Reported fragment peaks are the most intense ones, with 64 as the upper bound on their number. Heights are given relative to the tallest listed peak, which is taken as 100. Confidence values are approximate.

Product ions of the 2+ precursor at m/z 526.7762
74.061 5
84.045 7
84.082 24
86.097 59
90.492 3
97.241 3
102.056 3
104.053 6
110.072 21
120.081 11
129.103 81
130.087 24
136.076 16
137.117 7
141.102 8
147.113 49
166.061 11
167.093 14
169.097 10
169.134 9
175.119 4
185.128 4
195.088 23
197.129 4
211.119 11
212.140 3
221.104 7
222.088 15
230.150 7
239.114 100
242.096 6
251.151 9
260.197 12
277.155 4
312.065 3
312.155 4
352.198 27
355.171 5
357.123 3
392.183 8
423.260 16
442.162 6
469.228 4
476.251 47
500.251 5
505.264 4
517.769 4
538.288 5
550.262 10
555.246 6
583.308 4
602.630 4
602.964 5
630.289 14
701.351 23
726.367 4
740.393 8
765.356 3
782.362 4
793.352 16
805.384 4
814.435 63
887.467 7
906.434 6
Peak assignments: [(147.11, "y1"), (260.20, "y2"), (423.26, "y3"), (538.29, "y4"), (701.35, "y5"), (814.44, "y6"), (476.25, "y7(2+)"), (239.11, "b2"), (352.20, "b3"), (630.29, "b5"), (793.35, "b6"), (906.43, "b7"), (129.10, "y1-H2O"), (130.09, "y1-NH3"), (221.10, "b2-H2O"), (74.06, "a1"), (211.12, "a2"), (765.36, "a6"), (517.77, "parent-H2O(2+)"), (251.15, "int(HL)"), (277.16, "int(LY)"), (392.18, "int(LYD)"), (442.16, "int(YDY)"), (555.25, "int(LYDY)"), (84.08, "immonium K-NH3"), (86.10, "immonium L/I"), (110.07, "immonium H"), (136.08, "immonium Y")]
Possible peptides: {"THLYDYLK": 0.99}
Mods: none
Calculated monoisotopic mass: 1051.5338 Da
Bonds covered: 7 of 7
Residues whose order the peaks leave open: none

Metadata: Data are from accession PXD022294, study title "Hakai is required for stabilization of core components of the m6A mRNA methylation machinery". Sample species: Drosophila melanogaster. The sample: strain: S2R+; material: cells; silac mix: Hakai knockdown (heavy) vs lacZ control knockdown (light), forward. Digestion of the proteins employed trypsin. The mass spectrometer used was Q Exactive Plus, with HCD as the fragmentation method.